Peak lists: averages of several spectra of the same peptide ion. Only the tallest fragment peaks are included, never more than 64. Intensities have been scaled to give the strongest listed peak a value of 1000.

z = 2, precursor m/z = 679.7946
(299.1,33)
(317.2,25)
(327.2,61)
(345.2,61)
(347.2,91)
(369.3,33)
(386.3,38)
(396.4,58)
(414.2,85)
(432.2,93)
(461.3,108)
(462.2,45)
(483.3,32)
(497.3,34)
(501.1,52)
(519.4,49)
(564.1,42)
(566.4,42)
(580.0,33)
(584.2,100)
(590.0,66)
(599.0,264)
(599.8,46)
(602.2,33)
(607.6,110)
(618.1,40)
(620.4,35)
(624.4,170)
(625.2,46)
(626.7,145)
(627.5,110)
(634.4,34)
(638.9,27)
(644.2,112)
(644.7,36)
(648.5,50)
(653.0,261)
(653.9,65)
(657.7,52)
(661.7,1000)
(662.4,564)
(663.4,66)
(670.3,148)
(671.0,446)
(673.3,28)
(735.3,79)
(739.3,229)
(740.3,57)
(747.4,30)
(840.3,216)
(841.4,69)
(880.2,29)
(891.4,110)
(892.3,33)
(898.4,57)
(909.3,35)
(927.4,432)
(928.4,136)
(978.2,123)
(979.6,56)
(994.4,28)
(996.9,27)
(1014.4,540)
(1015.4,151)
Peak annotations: {"y3": 347.2, "y4": 461.3, "y5": 624.4, "y6": 739.3, "y7": 840.3, "y8": 927.4, "y9": 1014.4, "b4": 345.2, "b5": 432.2, "b7": 620.4, "b8": 735.3, "b9": 898.4, "y8-18": 909.3, "y11-18^2+": 599.0, "b4-18": 327.2, "b5-18": 414.2, "b7-18": 602.2, "b10-18": 994.4, "a4": 317.2, "precursor-18^2+": 671.0, "y4 M+1": 462.2, "y6 M+1": 740.3, "y7 M+1": 841.4, "y8 M+1": 928.4, "y9 M+1": 1015.4}
Possible peptides:
- GSSLSSTDYNGDR 99%
Mods: none
Monoisotopic mass: 1357.5746 Da
Share of listed intensity explained: 47%
Cleavages seen: 7 of 12
Protein match: Thioredoxin domain-containing protein C13F5.05, mitochondrial (SPAC13F5.05, O13704)
Taxon: Schizosaccharomyces pombe
Residues the ladder does not order: G1-L4, G11-R13

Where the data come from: The sample derives from Schizosaccharomyces pombe. Fragmentation was carried out by CID. Fragments were measured at unit resolution, so match them within 0.5 m/z.